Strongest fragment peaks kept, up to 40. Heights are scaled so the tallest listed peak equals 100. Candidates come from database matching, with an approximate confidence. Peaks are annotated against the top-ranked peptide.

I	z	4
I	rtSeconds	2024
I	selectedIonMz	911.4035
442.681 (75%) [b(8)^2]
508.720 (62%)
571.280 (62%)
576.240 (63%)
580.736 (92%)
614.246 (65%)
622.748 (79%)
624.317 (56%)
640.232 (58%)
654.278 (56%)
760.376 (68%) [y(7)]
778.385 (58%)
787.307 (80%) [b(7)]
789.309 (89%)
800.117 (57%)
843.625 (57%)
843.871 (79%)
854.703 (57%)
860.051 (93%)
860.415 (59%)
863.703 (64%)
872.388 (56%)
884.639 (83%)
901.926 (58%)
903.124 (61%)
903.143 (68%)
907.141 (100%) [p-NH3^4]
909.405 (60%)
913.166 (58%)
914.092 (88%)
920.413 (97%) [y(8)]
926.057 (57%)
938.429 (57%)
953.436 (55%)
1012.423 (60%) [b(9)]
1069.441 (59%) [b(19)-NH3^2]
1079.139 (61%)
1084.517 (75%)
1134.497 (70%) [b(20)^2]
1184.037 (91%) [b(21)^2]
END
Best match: C(cam)IHSSAMPQNYQDSLGHEVIVNNQC(cam)STN(-nh3)SLQK - outside chance / C(cam)IHSSAMPQNYQDSLGHEVIVNNQC(cam)STNSLQ(-nh3)K - outside chance

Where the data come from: Sample details: organism: Macaca fascicularis; material: sperm. Proteolysis was carried out with trypsin. MS instrument: timsTOF Pro.